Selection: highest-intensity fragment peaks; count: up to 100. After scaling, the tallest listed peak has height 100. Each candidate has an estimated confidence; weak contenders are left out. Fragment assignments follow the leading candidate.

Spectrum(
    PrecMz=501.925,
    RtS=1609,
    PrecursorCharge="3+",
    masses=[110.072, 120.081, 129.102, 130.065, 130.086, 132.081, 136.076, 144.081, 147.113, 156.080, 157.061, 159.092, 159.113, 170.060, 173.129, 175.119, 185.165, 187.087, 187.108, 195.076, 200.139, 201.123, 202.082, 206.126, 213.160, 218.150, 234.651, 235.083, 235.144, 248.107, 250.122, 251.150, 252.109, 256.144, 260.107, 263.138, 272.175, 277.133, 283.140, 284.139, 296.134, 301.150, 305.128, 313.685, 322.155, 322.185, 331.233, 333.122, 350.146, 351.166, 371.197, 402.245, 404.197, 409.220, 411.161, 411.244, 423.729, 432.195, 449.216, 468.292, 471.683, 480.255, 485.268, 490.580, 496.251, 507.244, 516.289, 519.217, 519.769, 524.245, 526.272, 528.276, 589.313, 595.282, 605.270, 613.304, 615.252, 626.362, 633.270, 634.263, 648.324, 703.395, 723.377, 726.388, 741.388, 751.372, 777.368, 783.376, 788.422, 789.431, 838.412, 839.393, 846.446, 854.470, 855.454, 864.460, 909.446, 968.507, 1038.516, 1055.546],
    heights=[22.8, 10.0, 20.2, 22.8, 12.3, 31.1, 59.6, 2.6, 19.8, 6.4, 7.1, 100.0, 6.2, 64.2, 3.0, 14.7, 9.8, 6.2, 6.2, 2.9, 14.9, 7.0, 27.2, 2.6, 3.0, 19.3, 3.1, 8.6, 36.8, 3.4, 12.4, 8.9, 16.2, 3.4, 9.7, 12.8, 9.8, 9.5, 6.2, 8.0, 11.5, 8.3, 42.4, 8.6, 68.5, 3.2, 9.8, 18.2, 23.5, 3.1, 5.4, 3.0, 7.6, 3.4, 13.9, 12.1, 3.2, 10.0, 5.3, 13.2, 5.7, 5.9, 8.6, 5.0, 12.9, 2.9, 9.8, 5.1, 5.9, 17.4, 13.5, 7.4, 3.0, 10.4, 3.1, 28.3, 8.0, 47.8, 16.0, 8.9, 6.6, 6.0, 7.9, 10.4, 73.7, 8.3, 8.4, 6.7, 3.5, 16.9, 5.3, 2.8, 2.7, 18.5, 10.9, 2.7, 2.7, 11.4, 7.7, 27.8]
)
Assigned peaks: [(147.113, "y1"), (218.150, "y2"), (331.233, "y3"), (468.292, "y4"), (234.651, "y4^2"), (626.362, "y6"), (313.685, "y6^2"), (741.388, "y7"), (371.197, "y7^2"), (854.470, "y8"), (968.507, "y9"), (1055.546, "y10"), (528.276, "y10^2"), (350.146, "b2"), (449.216, "b3"), (129.102, "y1-H2O"), (130.086, "y1-NH3"), (200.139, "y2-H2O"), (201.123, "y2-NH3"), (723.377, "y7-H2O"), (1038.516, "y10-NH3"), (519.769, "y10-NH3^2"), (633.270, "b5-NH3"), (322.155, "a2"), (496.251, "parent-NH3^3"), (159.113, "int. VS-CO"), (187.108, "int. VS"), (202.082, "int. SN"), (235.144, "int. YV-CO"), (251.150, "int. HI"), (263.138, "int. YV"), (283.140, "int. VSN-H2O"), (296.134, "int. GTH"), (301.150, "int. VSN"), (322.185, "int. HIA"), (409.220, "int. GTHI"), (411.161, "int. DGTH"), (110.072, "imm. H"), (136.076, "imm. Y"), (159.092, "imm. W")]
Candidates:
  WYVSNIDGTHIAK (99%)
Source protein: Glucose-6-phosphate isomerase (GPI, P06744) | Position in protein: 182-194 | Neutral mass: 1502.753 Da

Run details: Sampled organism(s): Homo sapiens. Conditions of this sample: run type: fraction series; strain: MHCC97H; material: cells; health: hepatocellular carcinoma; method: Q Exactive, data-dependent LC-MS/MS; fraction: fraction 8. MS/MS fragmentation: HCD.